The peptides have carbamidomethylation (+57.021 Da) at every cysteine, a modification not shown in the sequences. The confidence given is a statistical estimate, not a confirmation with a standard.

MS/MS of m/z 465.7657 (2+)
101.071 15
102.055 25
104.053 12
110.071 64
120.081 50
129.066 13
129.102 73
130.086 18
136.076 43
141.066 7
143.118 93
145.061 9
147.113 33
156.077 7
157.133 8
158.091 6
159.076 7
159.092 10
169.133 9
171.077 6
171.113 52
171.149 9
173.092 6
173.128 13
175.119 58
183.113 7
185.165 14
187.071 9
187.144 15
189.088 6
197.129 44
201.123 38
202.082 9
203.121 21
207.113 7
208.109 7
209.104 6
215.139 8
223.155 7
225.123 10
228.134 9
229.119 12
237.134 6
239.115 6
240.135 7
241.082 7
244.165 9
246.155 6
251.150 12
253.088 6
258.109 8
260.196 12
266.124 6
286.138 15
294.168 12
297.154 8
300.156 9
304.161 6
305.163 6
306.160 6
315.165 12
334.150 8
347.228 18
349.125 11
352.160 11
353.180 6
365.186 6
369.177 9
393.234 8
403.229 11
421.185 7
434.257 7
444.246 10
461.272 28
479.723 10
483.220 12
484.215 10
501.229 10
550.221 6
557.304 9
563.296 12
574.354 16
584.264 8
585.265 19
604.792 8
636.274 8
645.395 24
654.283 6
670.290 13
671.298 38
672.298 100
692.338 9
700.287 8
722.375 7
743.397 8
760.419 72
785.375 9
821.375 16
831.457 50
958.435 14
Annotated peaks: 129.10 -> y1-18, 130.09 -> y1-17, 143.12 -> a2, 147.11 -> y1, 171.11 -> b2, 258.11 -> internal ADA, 260.20 -> y2, 286.14 -> b3, 297.15 -> internal INS-18, 300.16 -> internal DAI, 315.17 -> internal INS, 347.23 -> y3, 444.25 -> y4-17, 461.27 -> y4, 574.35 -> y5, 645.40 -> y6, 743.40 -> y7-17, 760.42 -> y7, 831.46 -> y8
Plausible peptides: {"VADAINSLK": "high"}
Mods: none
Elemental formula: C40H71N11O14
Monoisotopic mass: 929.5182 Da
Mass error: -1.4 ppm
Explained intensity: 33%
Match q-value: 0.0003
Residues whose order the peaks leave open: none

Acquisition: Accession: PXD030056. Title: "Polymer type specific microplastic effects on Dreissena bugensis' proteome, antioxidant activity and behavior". The sample was taken from Dreissena rostriformis bugensis. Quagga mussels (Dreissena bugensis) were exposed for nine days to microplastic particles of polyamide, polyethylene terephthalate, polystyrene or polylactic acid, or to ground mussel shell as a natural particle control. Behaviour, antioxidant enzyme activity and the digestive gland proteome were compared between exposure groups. The sample: material: digestive gland. Proteolytic enzyme: trypsin. Acquisition was done on Q Exactive HF-X.